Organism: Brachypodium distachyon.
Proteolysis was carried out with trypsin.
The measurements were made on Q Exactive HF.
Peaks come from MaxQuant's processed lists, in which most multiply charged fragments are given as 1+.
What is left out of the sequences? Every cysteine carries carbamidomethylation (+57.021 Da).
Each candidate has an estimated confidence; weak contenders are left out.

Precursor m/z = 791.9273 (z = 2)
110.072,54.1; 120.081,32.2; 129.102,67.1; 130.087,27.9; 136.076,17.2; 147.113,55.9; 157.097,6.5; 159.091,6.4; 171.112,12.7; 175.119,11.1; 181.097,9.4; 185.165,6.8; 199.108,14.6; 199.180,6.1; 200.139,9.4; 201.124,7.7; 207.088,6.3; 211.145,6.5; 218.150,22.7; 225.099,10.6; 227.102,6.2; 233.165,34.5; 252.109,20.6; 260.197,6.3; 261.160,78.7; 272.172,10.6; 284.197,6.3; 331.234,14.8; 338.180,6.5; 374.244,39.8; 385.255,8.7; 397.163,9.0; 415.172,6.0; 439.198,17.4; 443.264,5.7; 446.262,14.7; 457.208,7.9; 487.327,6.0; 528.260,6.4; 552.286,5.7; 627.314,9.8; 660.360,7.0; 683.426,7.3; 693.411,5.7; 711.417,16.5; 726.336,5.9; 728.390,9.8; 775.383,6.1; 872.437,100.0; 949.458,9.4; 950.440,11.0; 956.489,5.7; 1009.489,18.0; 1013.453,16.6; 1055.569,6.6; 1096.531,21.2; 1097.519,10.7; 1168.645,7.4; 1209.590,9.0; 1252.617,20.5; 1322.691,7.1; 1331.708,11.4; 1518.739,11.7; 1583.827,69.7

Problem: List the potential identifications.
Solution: LFLLSHPDVDDLAK, probability 99%

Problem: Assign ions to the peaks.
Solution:
ion	m/z
immonium H	110.072
immonium F	120.081
y(1)-H2O	129.102
y(1)-NH3	130.087
y(1)	147.113
y(2)-H2O	200.139
y(2)-NH3	201.124
internal SH-H2O	207.088
y(2)	218.150
internal SH	225.099
a(2)	233.165
b(2)	261.160
y(3)	331.234
internal LSH	338.180
b(3)	374.244
y(4)	446.262
b(4)	487.327
y(6)	660.360
a(6)	683.426
b(6)-H2O	693.411
b(6)	711.417
y(7)	775.383
y(8)	872.437
y(9)	1009.489
y(10)	1096.531
b(11)	1252.617
y(12)	1322.691

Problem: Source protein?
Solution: 26S proteasome regulatory subunit RPN7 (LOC100826927, I1IZ04), residues 20 to 33.